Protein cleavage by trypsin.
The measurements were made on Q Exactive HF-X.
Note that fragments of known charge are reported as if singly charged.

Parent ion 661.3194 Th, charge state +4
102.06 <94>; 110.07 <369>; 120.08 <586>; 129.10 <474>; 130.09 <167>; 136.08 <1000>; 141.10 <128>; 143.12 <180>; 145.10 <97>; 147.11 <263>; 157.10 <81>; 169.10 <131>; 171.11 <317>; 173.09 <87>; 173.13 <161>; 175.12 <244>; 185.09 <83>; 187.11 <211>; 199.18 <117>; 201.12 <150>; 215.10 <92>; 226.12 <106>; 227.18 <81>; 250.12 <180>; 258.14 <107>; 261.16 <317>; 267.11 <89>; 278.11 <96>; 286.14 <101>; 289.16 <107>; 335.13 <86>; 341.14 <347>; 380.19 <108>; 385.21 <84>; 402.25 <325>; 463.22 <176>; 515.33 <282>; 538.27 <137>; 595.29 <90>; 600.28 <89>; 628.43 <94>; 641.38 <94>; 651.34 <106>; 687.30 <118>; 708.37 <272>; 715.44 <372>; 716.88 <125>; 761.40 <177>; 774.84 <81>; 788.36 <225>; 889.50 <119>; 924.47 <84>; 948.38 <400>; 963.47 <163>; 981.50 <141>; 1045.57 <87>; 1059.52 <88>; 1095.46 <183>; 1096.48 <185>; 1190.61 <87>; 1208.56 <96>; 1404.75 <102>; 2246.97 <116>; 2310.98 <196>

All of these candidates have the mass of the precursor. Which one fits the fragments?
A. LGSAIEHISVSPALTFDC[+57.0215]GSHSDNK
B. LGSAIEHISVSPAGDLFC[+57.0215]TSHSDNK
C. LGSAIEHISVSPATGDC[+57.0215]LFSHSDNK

Option B. Tally of matched b and y ions: 9 for A, 13 for B and 9 for C.

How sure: 0.99
Annotation:
- 102.06: immonium E
- 110.07: immonium H
- 120.08: immonium F
- 129.10: y1-18
- 130.09: y1-17
- 143.12: a2
- 147.11: y1
- 171.11: b2
- 226.12: int. PAG
- 258.14: b3
- 261.16: y2
- 286.14: int. GDL
- 341.14: int. PAGD
- 380.19: int. IEH
- 463.22: y4
- 600.28: y5
- 651.34: b14-18^2+
- 687.30: y6
- 708.37: b7
- 774.84: y14^2+
- 788.36: y7
- 948.38: y8
- 1095.46: y9
- 1208.56: y10